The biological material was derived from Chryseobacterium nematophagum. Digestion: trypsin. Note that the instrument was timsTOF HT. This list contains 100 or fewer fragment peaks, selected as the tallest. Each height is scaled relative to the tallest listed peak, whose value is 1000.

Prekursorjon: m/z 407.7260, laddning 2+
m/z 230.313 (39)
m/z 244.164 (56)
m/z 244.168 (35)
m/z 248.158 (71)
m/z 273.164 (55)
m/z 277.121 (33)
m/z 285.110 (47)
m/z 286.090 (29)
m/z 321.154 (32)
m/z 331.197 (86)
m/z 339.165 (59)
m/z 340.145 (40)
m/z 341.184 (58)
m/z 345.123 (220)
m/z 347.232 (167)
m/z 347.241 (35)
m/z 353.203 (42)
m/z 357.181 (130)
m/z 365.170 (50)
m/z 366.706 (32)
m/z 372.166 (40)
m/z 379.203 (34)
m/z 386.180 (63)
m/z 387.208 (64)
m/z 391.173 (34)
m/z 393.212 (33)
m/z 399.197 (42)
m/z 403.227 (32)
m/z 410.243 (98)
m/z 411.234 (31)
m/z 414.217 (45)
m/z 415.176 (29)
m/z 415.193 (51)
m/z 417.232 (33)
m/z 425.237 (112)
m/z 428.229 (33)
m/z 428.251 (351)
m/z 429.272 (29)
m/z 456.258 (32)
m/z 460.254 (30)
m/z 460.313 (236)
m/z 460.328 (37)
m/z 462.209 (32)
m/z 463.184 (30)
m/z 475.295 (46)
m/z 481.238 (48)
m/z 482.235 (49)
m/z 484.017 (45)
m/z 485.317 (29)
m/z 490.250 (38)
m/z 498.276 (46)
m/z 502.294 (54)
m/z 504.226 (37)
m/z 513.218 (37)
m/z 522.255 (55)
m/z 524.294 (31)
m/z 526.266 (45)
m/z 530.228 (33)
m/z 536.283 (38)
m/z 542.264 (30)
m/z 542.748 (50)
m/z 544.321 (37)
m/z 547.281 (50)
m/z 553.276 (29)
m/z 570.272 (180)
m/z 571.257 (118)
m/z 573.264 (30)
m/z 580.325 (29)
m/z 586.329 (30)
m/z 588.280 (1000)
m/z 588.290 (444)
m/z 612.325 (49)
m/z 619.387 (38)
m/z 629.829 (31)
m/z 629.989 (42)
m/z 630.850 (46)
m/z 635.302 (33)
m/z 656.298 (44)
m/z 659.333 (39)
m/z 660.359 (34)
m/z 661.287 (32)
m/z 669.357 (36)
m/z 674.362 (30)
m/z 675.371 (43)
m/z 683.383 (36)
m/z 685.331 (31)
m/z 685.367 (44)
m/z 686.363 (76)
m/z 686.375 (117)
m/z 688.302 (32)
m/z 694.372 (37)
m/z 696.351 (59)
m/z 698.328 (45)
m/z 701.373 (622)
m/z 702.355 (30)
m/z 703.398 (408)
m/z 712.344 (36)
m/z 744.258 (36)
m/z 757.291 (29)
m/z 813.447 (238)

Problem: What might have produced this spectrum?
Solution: LLC(cam)PSPK
Estimated confidence: 90%

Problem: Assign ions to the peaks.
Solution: y(5) 588.28, y(6) 701.37, y(4) 428.25, int(C(cam)PS) 345.12, y(5)-H2O 570.27, y(5)-NH3 571.26, y(4)-H2O 410.24, y(3) 331.20, b(3) 387.21, y(2) 244.16, b(5)-H2O 553.28

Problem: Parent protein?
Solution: 2,3-bisphosphoglycerate-independent phosphoglycerate mutase (gpmI, A0A3M7TFB7), residues 359 to 365.